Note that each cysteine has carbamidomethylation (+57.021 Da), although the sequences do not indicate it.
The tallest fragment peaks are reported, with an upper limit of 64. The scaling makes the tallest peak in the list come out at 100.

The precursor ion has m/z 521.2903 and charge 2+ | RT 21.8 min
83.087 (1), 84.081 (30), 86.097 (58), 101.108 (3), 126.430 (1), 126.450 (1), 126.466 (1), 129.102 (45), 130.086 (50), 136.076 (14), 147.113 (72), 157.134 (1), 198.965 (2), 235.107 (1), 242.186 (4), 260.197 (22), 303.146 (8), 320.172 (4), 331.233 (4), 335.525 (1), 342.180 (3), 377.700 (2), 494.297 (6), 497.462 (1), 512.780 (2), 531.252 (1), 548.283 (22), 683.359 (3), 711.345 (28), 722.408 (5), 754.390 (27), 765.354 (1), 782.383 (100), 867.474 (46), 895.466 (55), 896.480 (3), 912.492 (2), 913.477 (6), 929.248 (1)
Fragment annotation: 147.113 is y1 +K | 260.197 is y2 +L | 331.233 is y3 +A | 494.297 is y4 +Y | 722.408 is y6 +VE | 320.172 is b2 +YR | 548.283 is b4 +VE | 711.345 is b5 +Y | 782.383 is b6 +A | 895.466 is b7 +L | 129.102 is y1-H2O | 130.086 is y1-NH3 | 242.186 is y2-H2O | 303.146 is b2-NH3 | 531.252 is b4-NH3 | 765.354 is b6-NH3 | 754.390 is a6 | 867.474 is a7 | 512.780 is prec-NH3^2 | 235.107 is int. YA | 84.081 is Imm-K-NH3 | 86.097 is Imm-L/I | 101.108 is Imm-K | 136.076 is Imm-Y
Interpretation: YRVEYALK - secure, 99%
Mods: none; Molecular formula: C49H76N12O13; Monoisotopic mass: 1040.5655 Da; Precursor error: +0.5 ppm; Matched intensity: 95%; Cleavages seen: 5 of 7; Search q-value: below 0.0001; Protein match: IMP-specific 5'-nucleotidase 1 (SMACR_05391, A0A8S8ZNF0); Taxon: Sordaria macrospora; Observed mass: 1040.566 Da

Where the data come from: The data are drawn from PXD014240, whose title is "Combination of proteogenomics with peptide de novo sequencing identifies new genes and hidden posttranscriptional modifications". This sample is of Sordaria macrospora origin. Experimental condition: strain: R19027 (wild type); genotype: wild type; genome: PRJNA391581; material: mycelium; time: 7 days; medium: BMM liquid medium; method: trypsin digestion, pH 8. The proteins were cleaved with trypsin.